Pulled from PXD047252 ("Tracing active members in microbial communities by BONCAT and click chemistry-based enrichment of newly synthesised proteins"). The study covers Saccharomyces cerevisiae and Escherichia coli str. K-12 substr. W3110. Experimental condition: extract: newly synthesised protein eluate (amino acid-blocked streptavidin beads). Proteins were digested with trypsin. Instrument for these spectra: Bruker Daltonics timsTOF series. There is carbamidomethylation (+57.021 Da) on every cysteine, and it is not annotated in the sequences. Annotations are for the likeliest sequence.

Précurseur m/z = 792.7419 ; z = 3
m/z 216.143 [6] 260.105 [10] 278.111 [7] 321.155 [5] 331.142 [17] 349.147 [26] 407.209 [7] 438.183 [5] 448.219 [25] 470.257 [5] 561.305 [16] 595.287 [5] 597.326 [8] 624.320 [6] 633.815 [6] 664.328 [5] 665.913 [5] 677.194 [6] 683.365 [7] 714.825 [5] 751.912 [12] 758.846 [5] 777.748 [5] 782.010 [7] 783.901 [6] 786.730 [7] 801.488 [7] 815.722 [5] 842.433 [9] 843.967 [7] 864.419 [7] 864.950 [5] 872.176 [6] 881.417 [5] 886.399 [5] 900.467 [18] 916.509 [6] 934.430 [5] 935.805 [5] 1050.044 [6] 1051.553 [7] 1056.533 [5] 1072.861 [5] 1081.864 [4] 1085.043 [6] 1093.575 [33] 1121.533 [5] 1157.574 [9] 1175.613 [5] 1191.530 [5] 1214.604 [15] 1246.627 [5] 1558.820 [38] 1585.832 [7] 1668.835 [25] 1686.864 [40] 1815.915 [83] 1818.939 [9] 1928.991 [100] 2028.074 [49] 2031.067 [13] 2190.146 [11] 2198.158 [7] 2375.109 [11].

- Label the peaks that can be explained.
  801.488 y7 | 916.509 y8 +D | 1175.613 y11 +GSD | 1246.627 y12 +A | 1558.820 y16 | 1686.864 y17 +Q | 1815.915 y18 +E | 1928.991 y19 +L | 2028.074 y20 +V | 1050.044 y21++ +A | 1093.575 y22++ +S | 278.111 b2 +[Carbamyl]-FS | 349.147 b3 +A | 448.219 b4 +V | 561.305 b5 +L | 1157.574 y11-H2O | 1668.835 y17-H2O | 1085.043 y22-NH3++ | 260.105 b2-H2O | 331.142 b3-H2O | 321.155 a3 | 786.730 precursor-H2O+++ | 470.257 internal VLEQ

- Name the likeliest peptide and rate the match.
  #1 [Carbamyl]-FSAVLEQGAIAAGSDDKAIDKAR (0.85)

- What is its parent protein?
  Putative NAD(P)H nitroreductase YdjA (ydjA, P0ACY2, Escherichia coli), residues 58 to 80.

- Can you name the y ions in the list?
  y7, y8, y11, y12, y16, y17, y18, y19, y20, y21 and y22.

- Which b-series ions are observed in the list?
  b2, b3, b4 and b5.